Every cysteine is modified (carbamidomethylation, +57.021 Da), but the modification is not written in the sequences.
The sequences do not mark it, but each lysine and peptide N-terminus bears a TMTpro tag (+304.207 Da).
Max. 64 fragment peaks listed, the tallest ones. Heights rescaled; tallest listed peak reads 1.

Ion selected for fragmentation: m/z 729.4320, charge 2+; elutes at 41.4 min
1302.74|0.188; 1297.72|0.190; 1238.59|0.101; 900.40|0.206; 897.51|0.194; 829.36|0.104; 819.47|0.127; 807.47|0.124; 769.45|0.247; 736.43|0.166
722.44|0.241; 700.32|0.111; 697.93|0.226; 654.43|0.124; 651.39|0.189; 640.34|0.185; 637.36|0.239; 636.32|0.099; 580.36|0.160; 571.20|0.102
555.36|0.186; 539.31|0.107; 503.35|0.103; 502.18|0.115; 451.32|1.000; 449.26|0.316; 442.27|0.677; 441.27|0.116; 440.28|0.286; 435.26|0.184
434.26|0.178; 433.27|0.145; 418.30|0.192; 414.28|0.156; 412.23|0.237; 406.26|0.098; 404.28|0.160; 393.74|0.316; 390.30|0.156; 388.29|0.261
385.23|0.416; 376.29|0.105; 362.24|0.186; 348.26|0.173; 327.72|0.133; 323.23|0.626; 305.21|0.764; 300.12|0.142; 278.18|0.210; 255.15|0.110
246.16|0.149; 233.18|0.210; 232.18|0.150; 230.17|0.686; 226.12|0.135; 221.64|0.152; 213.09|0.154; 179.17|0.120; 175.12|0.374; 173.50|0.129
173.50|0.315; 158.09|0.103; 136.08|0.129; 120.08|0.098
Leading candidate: GFQVAAEK (0.99)
Formula: C54[13C]14H110N12[15N]4O18; Monoisotopic mass: 1456.8535 Da; Backbone bonds with an ion: 6 of 7; From protein: Iron-responsive element-binding protein 2 (Ireb2, Q62751); Protein's organism: Rattus norvegicus
Explained peaks: 451.32 y1; 580.36 y2; 651.39 y3; 722.44 y4; 362.24 b1; 637.36 b3; 736.43 b4; 807.47 b5; 120.08 immonium F; 305.21 cleaved tag

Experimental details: The sample analysed here came from Rattus norvegicus. For digestion, trypsin was used. Peptides were fragmented with HCD and the spectra were recorded on Orbitrap Fusion.